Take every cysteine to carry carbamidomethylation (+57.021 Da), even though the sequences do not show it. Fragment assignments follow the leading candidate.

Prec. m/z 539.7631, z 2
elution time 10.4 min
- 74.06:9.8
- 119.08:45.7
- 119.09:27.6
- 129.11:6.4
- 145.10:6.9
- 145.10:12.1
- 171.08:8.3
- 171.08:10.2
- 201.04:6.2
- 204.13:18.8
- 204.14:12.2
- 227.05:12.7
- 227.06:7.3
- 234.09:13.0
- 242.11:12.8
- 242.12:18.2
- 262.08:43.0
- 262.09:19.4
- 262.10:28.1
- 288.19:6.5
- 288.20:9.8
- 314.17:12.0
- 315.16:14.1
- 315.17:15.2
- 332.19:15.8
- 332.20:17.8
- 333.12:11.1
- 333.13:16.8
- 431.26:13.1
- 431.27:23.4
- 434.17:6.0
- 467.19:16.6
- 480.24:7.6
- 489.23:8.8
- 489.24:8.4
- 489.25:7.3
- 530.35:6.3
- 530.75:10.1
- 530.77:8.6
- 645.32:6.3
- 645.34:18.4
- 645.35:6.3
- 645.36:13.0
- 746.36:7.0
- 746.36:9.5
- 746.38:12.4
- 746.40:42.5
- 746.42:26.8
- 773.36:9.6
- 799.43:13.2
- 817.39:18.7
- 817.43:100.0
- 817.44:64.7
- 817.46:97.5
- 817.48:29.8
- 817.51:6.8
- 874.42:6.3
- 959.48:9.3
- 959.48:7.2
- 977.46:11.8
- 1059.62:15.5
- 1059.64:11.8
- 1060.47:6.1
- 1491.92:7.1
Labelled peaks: 204.13 (y2), 234.09 (a2), 262.08 (b2), 314.17 (y6-H2O²⁺), 315.17 (y3-NH3), 332.20 (y3), 333.12 (b3), 431.26 (y4), 434.17 (b4), 480.24 (y9-H2O²⁺), 489.24 (y9²⁺), 530.77 (p-H2O²⁺), 645.35 (y6), 746.40 (y7), 799.43 (y8-H2O), 817.44 (y8), 977.46 (y9)
ID: TCATDVVQGK
Confidence: very high
Not ruled out: none found
Molecular formula: C43H75N13O17S; Theoretical neutral mass: 1077.5125 Da; Precursor mass error: -0.8 ppm; Explained intensity: 28%; Bond coverage: 7 of 9; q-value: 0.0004; Precursor neutral mass: 1077.512 Da; Stretches of unproven order: D5-V6, G9-K10

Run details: The sample was prepared from Streptomyces globisporus. Sample details: material: mycelium; setting: rhizosphere isolate of wild medicinal plants; medium: ISP-4 broth; time: 3 days growth; extract: intracellular proteins, tryptic digest. Proteins were cut into peptides with trypsin. Instrument used: TripleTOF 5600.